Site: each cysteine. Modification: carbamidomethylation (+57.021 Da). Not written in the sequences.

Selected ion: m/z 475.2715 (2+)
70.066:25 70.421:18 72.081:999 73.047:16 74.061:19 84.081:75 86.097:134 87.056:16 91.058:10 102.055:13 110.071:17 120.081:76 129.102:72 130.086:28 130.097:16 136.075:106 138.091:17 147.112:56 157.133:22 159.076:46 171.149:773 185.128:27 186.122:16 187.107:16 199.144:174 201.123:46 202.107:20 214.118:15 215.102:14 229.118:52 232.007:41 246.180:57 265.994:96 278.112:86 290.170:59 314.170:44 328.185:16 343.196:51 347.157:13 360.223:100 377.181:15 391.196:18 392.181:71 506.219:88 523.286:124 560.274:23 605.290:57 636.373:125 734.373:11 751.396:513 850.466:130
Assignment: VVDLYNVK
Conf.: very strong
Modified residues: none; Molecular formula: C44H72N10O13; Precursor error: +0.4 ppm; Matched intensity: 85%; Cleavages seen: 7 of 7
Peak assignments:
| m/z | ion |
|---|---|
| 72.081 | immonium V |
| 171.149 | a2 |
| 751.396 | y6 |
| 199.144 | b2 |
| 86.097 | immonium L/I |
| 850.466 | y7 |
| 636.373 | y5 |
| 523.286 | y4 |
| 136.075 | immonium Y |
| 360.223 | y3 |
| 278.112 | int YN |
| 84.081 | immonium K-NH3 |
| 129.102 | y1-H2O |
| 392.181 | int DLY |
| 246.180 | y2 |
| 147.112 | y1 |
| 229.118 | int DL |
| 343.196 | y3-NH3 |
| 201.123 | int DL-CO |
| 314.170 | b3 |
| 130.086 | y1-NH3 |
| 391.196 | int LYN |
| 328.185 | int VDL |
| 87.056 | immonium N |
| 186.122 | int NV-CO |
| 187.107 | int VD-CO |
| 377.181 | int YNV |
| 214.118 | int NV |
| 215.102 | int VD |
| 734.373 | y6-NH3 |

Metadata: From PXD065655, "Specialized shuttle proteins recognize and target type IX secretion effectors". The material is from Flavobacterium johnsoniae. Sample details: strain: CJ1827 (streptomycin-resistant derivative of ATCC 17061); material: cell lysate; medium: Casitone Yeast Extract (CYE); extract: anti-GFP co-immunoprecipitation after DSSO cross-linking. Digestion: trypsin. What were the spectra measured on? Q Exactive Plus. Fragment m/z values are singly charged equivalents where a charge could be assigned, and as recorded otherwise.